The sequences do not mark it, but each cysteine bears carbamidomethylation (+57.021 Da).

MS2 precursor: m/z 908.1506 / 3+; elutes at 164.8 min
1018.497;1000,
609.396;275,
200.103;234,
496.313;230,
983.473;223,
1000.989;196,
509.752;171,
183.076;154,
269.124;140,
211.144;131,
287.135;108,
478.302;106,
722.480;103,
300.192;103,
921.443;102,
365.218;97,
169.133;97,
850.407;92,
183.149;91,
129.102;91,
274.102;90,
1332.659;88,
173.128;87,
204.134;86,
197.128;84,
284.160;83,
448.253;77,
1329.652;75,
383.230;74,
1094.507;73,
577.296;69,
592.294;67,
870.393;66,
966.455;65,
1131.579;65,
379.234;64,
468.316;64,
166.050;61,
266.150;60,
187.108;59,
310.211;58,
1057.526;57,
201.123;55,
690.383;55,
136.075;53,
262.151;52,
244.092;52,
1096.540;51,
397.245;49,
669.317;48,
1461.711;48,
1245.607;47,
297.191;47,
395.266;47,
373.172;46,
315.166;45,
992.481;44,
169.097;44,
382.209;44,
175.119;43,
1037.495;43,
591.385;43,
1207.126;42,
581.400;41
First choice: IPVSVLIPAKNEESNLPACLESVSR
Conf.: very high
Modified residues: only the fixed ones
Elemental formula: C118H200N32O39S
Mass error: -2.6 ppm
Intensity explained: 68%
Bonds covered: 17 of 24
Observed mass: 2721.430 Da
Stretches of unproven order: I1-P2, P8-E12, S14-N15, S22-V23
Identified fragments:
1018.497,y9
609.396,b6
496.313,b5
1000.989,y18^2+
509.752,y9^2+
211.144,b2
478.302,b5-H2O
722.480,b7
300.192,internal-SVL
921.443,y8
169.133,internal-PV-CO
850.407,y7
183.149,a2
1332.659,y12
197.128,internal-PV
284.160,internal-PVS
448.253,y4
383.230,internal-PVSV
577.296,y5
1131.579,y10
379.234,b4-H2O
468.316,a5
266.150,internal-PVS-H2O
187.108,internal-VS
310.211,b3
1057.526,y19^2+
690.383,y6
262.151,y2
244.092,internal-NE
397.245,b4
669.317,internal-PAKNEE
1461.711,y13
297.191,internal-PAK
395.266,internal-LIPA
315.166,internal-SNL
992.481,y18-NH3^2+
169.097,internal-PA
175.119,y1
591.385,b6-H2O
1207.126,y22^2+
581.400,a6

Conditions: Sample organism: Phormidium sp. OSCR. Cell pellets lysed in SDT buffer with bead beating and heating; FASP tryptic digestion; nanoLC on 50 cm PepMap C18 column, 260 min gradient, Q Exactive Plus Orbitrap; 13C/12C of peptides by Calis-p. Conditions of this sample: material: cell pellet; treatment: 13C-bicarbonate (2% 13C); setting: stirred photobioreactor, 16:8 h light:dark. For digestion, trypsin was used. Dissociation method: HCD.